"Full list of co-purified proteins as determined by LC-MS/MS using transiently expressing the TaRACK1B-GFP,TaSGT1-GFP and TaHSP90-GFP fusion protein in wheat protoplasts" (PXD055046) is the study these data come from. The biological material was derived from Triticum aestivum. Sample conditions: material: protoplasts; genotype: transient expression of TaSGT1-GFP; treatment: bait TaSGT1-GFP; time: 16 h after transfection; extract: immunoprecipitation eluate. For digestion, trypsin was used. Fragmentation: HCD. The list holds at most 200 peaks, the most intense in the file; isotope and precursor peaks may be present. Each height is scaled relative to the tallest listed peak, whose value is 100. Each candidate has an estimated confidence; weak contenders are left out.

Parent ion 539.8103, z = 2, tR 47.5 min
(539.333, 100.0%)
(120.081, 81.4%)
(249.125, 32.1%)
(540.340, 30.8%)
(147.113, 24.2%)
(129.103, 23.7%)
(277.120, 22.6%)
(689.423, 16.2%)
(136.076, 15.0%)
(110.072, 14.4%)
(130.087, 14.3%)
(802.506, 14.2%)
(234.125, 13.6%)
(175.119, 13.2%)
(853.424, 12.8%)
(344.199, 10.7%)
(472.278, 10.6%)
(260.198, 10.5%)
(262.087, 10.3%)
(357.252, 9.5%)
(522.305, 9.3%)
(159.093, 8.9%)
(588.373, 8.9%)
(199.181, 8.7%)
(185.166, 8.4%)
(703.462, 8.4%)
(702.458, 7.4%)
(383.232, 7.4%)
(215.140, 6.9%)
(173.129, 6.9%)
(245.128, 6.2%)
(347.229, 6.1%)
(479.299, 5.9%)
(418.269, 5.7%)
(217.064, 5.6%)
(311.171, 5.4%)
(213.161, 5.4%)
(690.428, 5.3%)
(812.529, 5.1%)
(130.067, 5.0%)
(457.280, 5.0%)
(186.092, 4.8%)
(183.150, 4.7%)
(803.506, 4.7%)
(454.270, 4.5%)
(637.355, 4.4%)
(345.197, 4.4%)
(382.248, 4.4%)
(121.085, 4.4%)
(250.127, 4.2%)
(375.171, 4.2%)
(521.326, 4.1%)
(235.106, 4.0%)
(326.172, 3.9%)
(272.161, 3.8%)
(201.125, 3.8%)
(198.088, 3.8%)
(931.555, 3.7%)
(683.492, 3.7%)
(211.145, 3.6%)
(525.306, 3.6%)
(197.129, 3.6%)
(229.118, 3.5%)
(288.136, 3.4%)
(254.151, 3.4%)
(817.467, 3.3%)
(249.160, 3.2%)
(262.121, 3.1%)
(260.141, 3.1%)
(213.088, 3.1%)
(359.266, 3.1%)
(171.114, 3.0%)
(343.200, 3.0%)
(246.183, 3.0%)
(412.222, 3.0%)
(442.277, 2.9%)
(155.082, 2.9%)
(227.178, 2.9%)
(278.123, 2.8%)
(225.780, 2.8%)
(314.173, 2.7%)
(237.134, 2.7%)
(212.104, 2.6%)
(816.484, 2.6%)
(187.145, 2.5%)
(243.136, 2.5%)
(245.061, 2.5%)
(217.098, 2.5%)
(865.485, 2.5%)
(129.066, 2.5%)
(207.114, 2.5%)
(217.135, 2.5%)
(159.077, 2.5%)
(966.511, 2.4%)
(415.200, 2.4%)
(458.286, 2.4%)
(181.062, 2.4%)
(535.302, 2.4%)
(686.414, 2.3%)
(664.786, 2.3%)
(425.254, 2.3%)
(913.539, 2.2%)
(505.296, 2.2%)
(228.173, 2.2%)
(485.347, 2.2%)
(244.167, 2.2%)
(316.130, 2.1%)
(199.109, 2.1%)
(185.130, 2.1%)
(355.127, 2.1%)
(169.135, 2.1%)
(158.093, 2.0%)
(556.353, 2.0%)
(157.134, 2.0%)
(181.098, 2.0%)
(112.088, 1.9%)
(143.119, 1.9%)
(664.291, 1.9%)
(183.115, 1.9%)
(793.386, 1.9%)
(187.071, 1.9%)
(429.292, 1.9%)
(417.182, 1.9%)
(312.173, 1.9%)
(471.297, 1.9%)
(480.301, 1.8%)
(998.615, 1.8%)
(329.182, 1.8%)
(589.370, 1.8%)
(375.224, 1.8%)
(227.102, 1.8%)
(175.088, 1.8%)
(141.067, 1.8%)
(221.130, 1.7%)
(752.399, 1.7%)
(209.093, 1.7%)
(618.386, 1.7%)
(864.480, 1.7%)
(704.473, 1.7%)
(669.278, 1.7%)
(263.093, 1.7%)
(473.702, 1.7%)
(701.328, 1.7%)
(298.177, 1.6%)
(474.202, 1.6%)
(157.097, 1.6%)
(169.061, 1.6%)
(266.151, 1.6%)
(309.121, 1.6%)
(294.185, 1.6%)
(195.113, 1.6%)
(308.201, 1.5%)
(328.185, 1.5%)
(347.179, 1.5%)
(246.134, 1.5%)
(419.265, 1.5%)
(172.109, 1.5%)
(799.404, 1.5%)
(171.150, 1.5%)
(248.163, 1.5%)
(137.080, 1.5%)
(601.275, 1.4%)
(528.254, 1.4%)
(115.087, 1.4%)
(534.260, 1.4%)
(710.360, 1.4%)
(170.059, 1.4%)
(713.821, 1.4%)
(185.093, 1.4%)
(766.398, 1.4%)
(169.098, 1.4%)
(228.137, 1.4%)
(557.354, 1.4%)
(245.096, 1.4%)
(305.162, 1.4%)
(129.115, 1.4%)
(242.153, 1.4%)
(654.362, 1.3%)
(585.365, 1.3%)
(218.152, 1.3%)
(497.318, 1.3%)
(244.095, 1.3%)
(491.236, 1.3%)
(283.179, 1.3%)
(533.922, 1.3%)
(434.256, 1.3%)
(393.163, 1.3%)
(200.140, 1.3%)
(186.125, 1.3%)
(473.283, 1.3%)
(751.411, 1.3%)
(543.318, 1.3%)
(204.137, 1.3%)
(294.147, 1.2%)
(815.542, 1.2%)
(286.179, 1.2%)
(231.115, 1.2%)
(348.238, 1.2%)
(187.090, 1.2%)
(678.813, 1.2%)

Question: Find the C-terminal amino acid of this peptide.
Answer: Lysine (K).

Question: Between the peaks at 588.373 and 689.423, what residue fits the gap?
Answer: Difference 101.050, in line with threonine (T) (residue mass 101.048).

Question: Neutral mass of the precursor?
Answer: (m/z − 1.00728) × 2 = 1077.606 Da.

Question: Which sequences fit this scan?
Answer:
  FEITGIASIK: high, 99%

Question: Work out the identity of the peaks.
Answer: 120.081 F immonium | 121.085 F immonium 13C | 129.103 y1-H2O | 130.087 y1-NH3 | 147.113 y1 | 242.153 int(GIA) | 249.125 a2 | 250.127 a2 13C | 254.151 int(ITG-H2O) | 260.198 y2 | 272.161 int(ITG) | 277.120 b2 | 278.123 b2 13C | 286.179 y6-NH3++ | 329.182 int(GIAS) | 343.200 int(TGIA) | 347.229 y3 | 418.269 y4 | 588.373 y6 | 589.370 y6 13C | 689.423 y7 | 690.428 y7 13C | 802.506 y8 | 803.506 y8 13C | 913.539 y9-H2O | 931.555 y9

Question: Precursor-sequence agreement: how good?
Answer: theoretical_mz=539.8108; error=-0.9 ppm.